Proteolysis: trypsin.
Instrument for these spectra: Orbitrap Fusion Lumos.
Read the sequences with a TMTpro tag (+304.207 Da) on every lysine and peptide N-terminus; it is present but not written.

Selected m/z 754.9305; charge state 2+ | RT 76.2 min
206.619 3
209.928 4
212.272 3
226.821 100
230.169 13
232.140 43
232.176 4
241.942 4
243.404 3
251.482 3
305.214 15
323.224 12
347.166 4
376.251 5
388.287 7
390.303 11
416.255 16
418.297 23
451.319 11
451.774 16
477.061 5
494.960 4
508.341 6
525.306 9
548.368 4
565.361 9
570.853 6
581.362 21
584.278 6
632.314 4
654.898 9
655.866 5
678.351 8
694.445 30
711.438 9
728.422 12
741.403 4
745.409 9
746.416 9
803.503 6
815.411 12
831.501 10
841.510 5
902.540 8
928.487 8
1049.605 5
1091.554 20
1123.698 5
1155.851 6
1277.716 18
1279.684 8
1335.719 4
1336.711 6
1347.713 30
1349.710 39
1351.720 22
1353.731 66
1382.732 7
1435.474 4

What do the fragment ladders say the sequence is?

The precursor at m/z 754.9305, charge 2+, has a neutral mass of 1507.846 Da.

y series, reading in from the C-terminus, initial value water plus a proton (19.018):
y2 232.140: +213.122 = a gap that fits G + R, or N + V (order open)
y3 347.166: +115.026 = D
y 678.351: +331.185 = a gap of unknown composition
y 815.411: +137.060 = H
y 928.487: +113.076 = L/I
y 1091.554: +163.067 = Y
Subtract the last y ion from the whole peptide (MH+): 417.30 = L/I with the terminal +304.21

b series read N-terminus first; origin at a proton (1.007):
b1 418.297: +417.290 = L/I with the terminal +304.21
b2 581.362: +163.065 = Y
b3 694.445: +113.083 = L/I
b4 831.501: +137.056 = H
b5 902.540: +71.039 = A
b6 1049.605: +147.065 = F
b8 1277.716: +228.111 = a gap that fits D + L/I, or E + V, or M + P (order open)
Final b -> MH+ less water: 213.13 = a gap that fits G + R, or N + V (order open)

b 1049.605 plus y 347.166 differs from the neutral mass plus two protons by 113.09 = L/I

From these steps alone: LYLHAFLD{213.122}. Mass does not tell L from I, so L stands for either.

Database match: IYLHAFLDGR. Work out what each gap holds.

GR accounts for the 213.122 gap (calc. 213.123).
Whole peptide: calculated 1507.847 Da, measured 1507.846.

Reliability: 99%
Fragment annotation: 232.140 y2 | 694.445 b3 | 418.297 b1 | 581.362 b2 | 1091.554 y9 | 1277.716 b8 | 451.774 b5 2+ | 305.214 intact tag | 815.411 y7 | 390.303 a1 | 831.501 b4 | 746.416 prec-NH3 2+ | 525.306 b6 2+ | 678.351 y6 | 928.487 y8 | 902.540 b5 | 803.503 a4 | 1049.605 b6 | 347.166 y3